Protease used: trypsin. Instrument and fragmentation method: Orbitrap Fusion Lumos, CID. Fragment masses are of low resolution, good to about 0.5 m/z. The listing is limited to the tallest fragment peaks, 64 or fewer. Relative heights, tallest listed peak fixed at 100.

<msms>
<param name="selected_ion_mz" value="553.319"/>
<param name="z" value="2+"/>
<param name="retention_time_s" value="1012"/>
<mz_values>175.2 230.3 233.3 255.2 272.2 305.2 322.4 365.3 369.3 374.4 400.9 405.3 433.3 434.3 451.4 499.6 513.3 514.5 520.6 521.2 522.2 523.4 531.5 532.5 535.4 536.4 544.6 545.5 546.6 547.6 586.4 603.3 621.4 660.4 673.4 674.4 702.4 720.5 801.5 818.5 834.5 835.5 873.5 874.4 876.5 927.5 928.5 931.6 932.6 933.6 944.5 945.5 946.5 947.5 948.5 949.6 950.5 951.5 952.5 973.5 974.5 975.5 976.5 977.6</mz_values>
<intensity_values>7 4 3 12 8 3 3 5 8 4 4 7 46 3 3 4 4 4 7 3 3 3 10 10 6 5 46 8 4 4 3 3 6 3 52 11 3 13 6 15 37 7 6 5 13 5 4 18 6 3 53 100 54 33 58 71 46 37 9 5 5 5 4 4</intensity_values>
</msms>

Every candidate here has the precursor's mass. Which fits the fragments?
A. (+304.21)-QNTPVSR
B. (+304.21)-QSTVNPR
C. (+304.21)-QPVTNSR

Chosen: B ((+304.21)-QSTVNPR). Matches (b and y ions) = 5 for A, 10 for B and 4 for C.

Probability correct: 99%
Ions assigned: y1 = 175.2, y2 = 272.2, y5 = 586.4, y6 = 673.4, b1 = 433.3, b3 = 621.4, b4 = 720.5, b5 = 834.5, b6 = 931.6, y2-NH3 = 255.2, y3-NH3 = 369.3, b3-H2O = 603.3, b4-H2O = 702.4, a1 = 405.3, parent-H2O^2 = 544.6, b1 13C = 434.3, y6 13C = 674.4, b5 13C = 835.5, b6 13C = 932.6